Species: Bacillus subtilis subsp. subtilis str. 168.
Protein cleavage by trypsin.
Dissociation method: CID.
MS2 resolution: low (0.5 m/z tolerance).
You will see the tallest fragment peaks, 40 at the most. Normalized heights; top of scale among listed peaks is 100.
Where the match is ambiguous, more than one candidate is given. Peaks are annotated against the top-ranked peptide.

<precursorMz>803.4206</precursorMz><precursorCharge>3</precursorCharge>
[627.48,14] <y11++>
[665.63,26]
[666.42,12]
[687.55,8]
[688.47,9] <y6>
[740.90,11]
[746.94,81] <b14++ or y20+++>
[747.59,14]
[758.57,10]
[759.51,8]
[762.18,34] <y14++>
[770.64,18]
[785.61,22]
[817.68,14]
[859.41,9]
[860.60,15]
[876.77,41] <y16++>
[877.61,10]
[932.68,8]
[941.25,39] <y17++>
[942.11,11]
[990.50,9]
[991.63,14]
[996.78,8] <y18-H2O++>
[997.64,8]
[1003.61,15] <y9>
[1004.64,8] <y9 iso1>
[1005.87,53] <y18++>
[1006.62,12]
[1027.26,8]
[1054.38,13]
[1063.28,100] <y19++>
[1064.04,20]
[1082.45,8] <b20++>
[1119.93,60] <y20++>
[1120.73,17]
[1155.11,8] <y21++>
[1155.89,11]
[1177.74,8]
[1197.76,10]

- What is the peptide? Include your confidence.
  VALDEETQGLVHISEVTHGFVK
Probability: 99%
Also possible: -

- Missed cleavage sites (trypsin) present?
  Zero missed sites.

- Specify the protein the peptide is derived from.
  General stress protein 13 (yugI, P80870), residues 25 to 46.

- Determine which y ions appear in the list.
  y6, y9, y11, y14, y16, y17, y18, y19, y20 and y21.